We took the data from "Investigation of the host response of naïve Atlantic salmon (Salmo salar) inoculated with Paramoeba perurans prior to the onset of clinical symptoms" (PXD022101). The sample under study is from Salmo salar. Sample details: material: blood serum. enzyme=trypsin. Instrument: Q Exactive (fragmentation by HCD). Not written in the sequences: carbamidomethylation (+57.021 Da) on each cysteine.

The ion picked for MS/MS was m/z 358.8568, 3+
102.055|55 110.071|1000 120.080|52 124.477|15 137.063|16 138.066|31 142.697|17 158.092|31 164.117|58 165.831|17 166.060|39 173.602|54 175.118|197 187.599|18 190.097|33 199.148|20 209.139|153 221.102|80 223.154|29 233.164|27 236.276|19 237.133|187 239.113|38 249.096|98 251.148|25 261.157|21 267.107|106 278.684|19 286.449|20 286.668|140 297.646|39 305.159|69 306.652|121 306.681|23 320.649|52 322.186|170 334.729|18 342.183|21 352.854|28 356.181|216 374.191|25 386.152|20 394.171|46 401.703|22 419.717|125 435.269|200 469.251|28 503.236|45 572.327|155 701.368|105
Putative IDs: {"HVHEHLFR": "very high, 99%"}
Theoretical neutral mass: 1073.5519 Da | Precursor mass error: -3.1 ppm | Backbone bonds with an ion: 7 of 7 | Source protein: Alpha-1-antitrypsin homolog (LOC106608112, A0A1S3SAE4) | Protein's organism: Salmo salar | Neutral mass: 1073.549 Da
Explained peaks: 175.118 is y1 | 322.186 is y2 | 435.269 is y3 | 572.327 is y4 | 286.668 is y4(2+) | 701.368 is y5 | 419.717 is y6(2+) | 469.251 is y7(2+) | 237.133 is b2 | 374.191 is b3 | 187.599 is b3(2+) | 503.236 is b4 | 320.649 is b5(2+) | 158.092 is y1-NH3 | 305.159 is y2-NH3 | 342.183 is y5-H2O(2+) | 356.181 is b3-H2O | 209.139 is a2 | 352.854 is precursor-H2O(3+) | 223.154 is internal HL-CO | 233.164 is internal LF-CO | 239.113 is internal HE-CO | 249.096 is internal HE-H2O | 251.148 is internal HL | 261.157 is internal LF | 267.107 is internal HE | 102.055 is imm(E) | 110.071 is imm(H) | 120.080 is imm(F)